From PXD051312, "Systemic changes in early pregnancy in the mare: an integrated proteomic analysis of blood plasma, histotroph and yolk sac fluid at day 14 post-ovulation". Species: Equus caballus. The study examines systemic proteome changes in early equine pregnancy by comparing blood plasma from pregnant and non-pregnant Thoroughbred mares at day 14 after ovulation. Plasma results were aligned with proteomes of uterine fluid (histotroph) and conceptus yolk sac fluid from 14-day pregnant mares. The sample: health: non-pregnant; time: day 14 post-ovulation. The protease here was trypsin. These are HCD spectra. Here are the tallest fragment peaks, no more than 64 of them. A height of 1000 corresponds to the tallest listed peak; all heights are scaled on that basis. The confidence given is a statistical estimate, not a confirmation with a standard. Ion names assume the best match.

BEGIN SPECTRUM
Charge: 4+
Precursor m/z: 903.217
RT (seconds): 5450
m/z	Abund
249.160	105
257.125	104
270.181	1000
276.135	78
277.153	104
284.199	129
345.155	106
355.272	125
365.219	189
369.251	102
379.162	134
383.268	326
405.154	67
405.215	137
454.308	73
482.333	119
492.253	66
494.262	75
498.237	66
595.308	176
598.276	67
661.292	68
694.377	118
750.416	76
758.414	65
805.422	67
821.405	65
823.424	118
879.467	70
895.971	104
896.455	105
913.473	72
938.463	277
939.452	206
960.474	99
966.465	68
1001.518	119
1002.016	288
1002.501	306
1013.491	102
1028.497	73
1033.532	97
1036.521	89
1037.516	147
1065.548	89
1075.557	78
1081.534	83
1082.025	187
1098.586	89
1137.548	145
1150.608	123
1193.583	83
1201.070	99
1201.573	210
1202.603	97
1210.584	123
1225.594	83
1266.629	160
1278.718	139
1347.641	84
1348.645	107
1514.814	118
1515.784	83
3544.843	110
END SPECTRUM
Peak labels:
365.219: y3
494.262: y4
595.308: y5
694.377: y6
823.424: y7
938.463: y8
1037.516: y9
1150.608: y10
1278.718: y11
1514.814: y13
1002.016: y17++
1082.025: y18++
1266.629: y21++
270.181: b3
383.268: b4
482.333: b5
805.422: y7-H2O
1137.548: y19-NH3++
1201.070: y20-H2O++
1201.573: y20-NH3++
355.272: a4
249.160: int(YL-CO)
257.125: int(QQ)
277.153: int(YL)
284.199: int(LVA)
379.162: int(SQY)
405.215: int(QYL)
Interpretation: GLVLVAFSQYLQQC(+57.02)PFEDHVKLVN(+0.98)EVTEFAK - confident, 98%
Modified residues: carbamidomethylation on C14 and deamidation on N24
Formula: C166H253N39O49S
Matched intensity: 58%
Bond coverage: 16 of 30
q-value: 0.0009
Source protein: Albumin (ALB, P35747)
Observed mass: 3608.839 Da
Order not fixed by the main ion series: G1-V3, A6-Y10, L11-Q13, P15-D18, H19-V20, F29-K31